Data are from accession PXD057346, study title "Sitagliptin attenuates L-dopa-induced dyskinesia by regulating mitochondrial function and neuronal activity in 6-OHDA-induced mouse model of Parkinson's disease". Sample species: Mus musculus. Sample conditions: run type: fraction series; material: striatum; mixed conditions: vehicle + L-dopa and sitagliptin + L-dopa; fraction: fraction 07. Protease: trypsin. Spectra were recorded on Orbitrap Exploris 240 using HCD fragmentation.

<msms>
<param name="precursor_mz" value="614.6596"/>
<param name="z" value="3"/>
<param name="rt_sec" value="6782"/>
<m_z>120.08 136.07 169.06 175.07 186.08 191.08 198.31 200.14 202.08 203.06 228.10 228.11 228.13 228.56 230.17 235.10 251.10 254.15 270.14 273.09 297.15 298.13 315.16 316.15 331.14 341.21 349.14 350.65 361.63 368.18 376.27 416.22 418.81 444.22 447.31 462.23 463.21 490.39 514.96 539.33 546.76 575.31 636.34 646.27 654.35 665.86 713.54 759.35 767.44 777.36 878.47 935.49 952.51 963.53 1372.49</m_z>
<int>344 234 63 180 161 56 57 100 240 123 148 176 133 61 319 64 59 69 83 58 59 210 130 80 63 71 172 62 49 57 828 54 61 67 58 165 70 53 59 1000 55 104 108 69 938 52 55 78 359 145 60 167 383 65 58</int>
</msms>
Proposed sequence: DSIFSNLIGQLDYK(+229.16)
Probability: 99%
Lower-ranked matches: none
Modifications: a TMT 6/10/11-plex tag on K14
Intensity explained: 80%
Bonds covered: 9 of 13
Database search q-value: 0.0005
Protein: Trifunctional enzyme subunit alpha, mitochondrial (Hadha, Q8BMS1)
Residues: 423-436
Organism: Mus musculus
Order taken from the database: D1-S2, S5-L7, G9-Q10
Marked peaks: 376.27 is y1, 539.33 is y2, 654.35 is y3, 767.44 is y4, 952.51 is y6, 203.06 is b2, 316.15 is b3, 463.21 is b4, 777.36 is b7, 636.34 is y3-H2O, 878.47 is y5-NH3, 935.49 is y6-NH3, 298.13 is b3-H2O, 646.27 is b6-H2O, 759.35 is b7-H2O, 175.07 is a2, 186.08 is int. GQ, 200.14 is int. NL-CO, 202.08 is int. SN, 228.13 is int. NL, 235.10 is int. FS, 297.15 is int. SNL-H2O, 315.16 is int. SNL, 331.14 is int. FSN-H2O, 341.21 is int. NLI, 349.14 is int. FSN, 462.23 is int. IFSN, 120.08 is imm(F), 136.07 is imm(Y), 230.17 is intact tag